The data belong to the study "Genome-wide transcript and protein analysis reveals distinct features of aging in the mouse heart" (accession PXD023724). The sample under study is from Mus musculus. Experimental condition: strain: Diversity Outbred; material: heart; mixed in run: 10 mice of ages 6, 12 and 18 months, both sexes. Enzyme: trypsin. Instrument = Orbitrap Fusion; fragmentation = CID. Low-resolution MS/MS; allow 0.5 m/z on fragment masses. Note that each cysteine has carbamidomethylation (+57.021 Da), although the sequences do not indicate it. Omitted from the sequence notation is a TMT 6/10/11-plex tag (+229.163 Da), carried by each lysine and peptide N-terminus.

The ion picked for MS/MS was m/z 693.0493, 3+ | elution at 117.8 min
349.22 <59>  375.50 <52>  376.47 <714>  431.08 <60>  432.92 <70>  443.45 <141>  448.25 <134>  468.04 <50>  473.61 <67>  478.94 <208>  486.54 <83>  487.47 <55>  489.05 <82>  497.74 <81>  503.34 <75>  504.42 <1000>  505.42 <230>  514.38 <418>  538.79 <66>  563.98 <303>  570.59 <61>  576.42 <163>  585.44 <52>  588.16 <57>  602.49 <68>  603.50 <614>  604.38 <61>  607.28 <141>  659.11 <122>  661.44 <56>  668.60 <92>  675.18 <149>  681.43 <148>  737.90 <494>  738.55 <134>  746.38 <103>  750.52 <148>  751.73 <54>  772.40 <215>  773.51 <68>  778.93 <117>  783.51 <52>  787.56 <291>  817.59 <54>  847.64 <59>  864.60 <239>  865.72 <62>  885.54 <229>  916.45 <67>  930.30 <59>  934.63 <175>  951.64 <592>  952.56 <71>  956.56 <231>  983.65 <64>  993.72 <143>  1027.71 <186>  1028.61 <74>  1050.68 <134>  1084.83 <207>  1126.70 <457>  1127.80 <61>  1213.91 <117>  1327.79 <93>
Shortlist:
1) LIFFGGYGYLPEDK, highly likely
PTMs: only the fixed ones
Calculated monoisotopic mass: 2076.1338 Da
Precursor error: -3.7 ppm
Explained intensity: 37%
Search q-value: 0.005
Measured neutral mass: 2076.126 Da
Peak assignments: {"376.47": "y(1)", "993.72": "y(6)", "1050.68": "y(7)", "1213.91": "y(8)", "607.28": "y(8)^2+", "1327.79": "y(10)", "737.90": "y(11)^2+", "603.50": "b(3)", "750.52": "b(4)", "864.60": "b(6)", "1027.71": "b(7)", "514.38": "b(7)^2+", "1084.83": "b(8)", "602.49": "y(3)-H2O", "585.44": "b(3)-H2O", "604.38": "b(3) isotope", "865.72": "b(6) isotope", "1028.61": "b(7) isotope"}